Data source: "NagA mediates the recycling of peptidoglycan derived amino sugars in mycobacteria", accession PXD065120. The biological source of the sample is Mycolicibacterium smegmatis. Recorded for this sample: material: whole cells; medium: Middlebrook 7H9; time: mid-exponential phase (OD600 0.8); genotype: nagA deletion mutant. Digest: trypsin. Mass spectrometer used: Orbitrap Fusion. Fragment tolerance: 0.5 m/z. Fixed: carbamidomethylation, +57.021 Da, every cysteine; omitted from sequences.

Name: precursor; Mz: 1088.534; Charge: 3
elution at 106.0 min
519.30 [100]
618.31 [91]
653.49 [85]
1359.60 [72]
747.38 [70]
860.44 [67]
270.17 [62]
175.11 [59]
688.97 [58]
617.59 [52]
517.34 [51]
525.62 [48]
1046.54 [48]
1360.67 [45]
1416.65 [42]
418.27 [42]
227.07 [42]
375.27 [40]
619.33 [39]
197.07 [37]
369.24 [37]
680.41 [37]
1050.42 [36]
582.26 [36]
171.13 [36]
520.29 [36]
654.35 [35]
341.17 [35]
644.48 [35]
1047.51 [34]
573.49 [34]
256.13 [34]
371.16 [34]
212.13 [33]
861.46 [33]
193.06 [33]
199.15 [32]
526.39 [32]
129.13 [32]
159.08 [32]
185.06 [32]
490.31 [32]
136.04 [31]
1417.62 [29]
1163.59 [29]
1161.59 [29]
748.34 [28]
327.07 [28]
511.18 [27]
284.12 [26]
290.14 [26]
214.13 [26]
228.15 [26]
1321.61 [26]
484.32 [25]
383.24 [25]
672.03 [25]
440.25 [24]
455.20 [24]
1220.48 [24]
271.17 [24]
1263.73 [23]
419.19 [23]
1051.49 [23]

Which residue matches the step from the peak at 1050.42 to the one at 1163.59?
The gap equals 113.17 and corresponds to leucine or isoleucine (L/I), which has a residue mass of 113.08.

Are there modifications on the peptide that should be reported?
Yes, specifically oxidation on M1.

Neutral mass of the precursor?
3262.580 Da. Working: subtract the proton mass 1.00728 from the m/z, then multiply by 3.

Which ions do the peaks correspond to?
- y1, 175.11
- y2, 290.14
- y3, 418.27
- y4, 519.30
- y5, 618.31
- y6, 747.38
- y7, 860.44
- y8, 1046.54
- y9, 1161.59
- y11, 1359.60
- y12, 1416.65
- b3, 375.27
- b8²⁺, 490.31
- b9, 1050.42
- b10, 1163.59
- b10²⁺, 582.26
- b12²⁺, 653.49
- b13²⁺, 688.97
- W immonium, 159.08
- y4 M+1, 520.29
- y5 M+1, 619.33
- y6 M+1, 748.34
- y7 M+1, 861.46
- y8 M+1, 1047.51
- b9 M+1, 1051.49
- y11 M+1, 1360.67
- y12 M+1, 1417.62

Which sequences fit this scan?
- M[+15.9949]KVFDNLDALAAAAGTELGPTDWLEVTQDR 0.99

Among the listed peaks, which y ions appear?
y1, y2, y3, y4, y5, y6, y7, y8, y9, y11 and y12.

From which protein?
MaoC-like dehydratase (MSMEI_2149, I7G7I0), residues 1 to 30.

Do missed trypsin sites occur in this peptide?
The enzyme failed to cut after K2, giving a count of 1.